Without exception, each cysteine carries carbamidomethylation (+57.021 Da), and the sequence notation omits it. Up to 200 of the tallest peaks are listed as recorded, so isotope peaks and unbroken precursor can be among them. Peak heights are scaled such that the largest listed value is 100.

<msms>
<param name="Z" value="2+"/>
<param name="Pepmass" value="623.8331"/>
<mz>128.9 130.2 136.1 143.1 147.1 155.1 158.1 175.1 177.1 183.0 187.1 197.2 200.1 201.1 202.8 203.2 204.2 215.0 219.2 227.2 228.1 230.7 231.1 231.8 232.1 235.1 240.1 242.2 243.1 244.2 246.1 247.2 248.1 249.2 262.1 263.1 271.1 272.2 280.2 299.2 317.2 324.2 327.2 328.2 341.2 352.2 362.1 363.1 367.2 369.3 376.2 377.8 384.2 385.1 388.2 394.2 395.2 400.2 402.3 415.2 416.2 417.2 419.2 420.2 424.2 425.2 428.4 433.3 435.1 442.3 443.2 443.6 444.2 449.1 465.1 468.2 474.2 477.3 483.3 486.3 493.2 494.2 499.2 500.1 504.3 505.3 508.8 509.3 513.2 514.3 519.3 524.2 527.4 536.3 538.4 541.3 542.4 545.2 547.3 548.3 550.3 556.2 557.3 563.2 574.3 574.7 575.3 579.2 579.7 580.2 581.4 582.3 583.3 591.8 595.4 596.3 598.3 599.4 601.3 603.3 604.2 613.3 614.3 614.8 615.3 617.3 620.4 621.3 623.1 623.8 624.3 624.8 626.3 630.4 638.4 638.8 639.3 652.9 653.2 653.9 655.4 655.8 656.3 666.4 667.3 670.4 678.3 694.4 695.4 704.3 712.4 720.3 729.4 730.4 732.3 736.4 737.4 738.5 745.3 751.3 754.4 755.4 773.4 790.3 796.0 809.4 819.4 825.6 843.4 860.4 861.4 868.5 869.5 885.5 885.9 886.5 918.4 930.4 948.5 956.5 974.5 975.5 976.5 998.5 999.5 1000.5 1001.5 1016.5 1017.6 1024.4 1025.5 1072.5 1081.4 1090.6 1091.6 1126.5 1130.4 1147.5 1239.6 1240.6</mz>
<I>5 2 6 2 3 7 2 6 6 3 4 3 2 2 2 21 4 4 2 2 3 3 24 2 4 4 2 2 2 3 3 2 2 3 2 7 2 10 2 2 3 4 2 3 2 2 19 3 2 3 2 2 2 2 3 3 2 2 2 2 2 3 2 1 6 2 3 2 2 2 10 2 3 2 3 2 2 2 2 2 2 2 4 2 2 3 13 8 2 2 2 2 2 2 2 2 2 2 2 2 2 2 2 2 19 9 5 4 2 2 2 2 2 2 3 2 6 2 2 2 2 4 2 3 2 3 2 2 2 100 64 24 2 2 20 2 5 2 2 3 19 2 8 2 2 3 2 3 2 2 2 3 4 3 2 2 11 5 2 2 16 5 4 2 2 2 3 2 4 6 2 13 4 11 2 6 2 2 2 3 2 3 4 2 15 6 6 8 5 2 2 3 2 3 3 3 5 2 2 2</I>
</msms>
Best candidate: VMMMVGGLRPR, 99%
Modified residues: none
Chemical formula: C52H95N17O12S3
Intensity explained: 24%
Bond coverage: 10 of 10
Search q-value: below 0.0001
Protein: Nitrogenase protein alpha chain (nifD, O84929)
Residues: 353-363
Measured neutral mass: 1245.652 Da
Residues whose order the peaks leave open: none
Peak labels: 231.1 is b2+, 203.2 is a2+, 362.1 is b3+, 655.4 is y6+, 754.4 is y7+, 508.8 is y9++, 885.5 is y8+, 272.2 is y2+, 443.2 is y8++, 574.7 is y10++, 1016.5 is y9+, 175.1 is y1+, 598.3 is y5+, 1017.6 is y9+ isotope, 755.4 is y7+ isotope, 975.5 is b9+, 363.1 is b3+ isotope, 428.4 is y3+, 614.8 is parent-H2O++, 1072.5 is b10+, 819.4 is b8+, 581.4 is y5-NH3+, 493.2 is b4+, 1147.5 is y10+, 678.3 is a7+, 599.4 is y5+ isotope, 736.4 is y7-H2O+, 158.1 is y1-NH3+, 541.3 is y4+

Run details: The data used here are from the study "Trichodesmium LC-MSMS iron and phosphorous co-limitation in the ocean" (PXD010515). Organism: Trichodesmium erythraeum IMS101. Sample conditions: strain: IMS101. Proteins were digested with trypsin. Spectrometer: Orbitrap Fusion. Expect fragment mass errors of up to 0.5 m/z.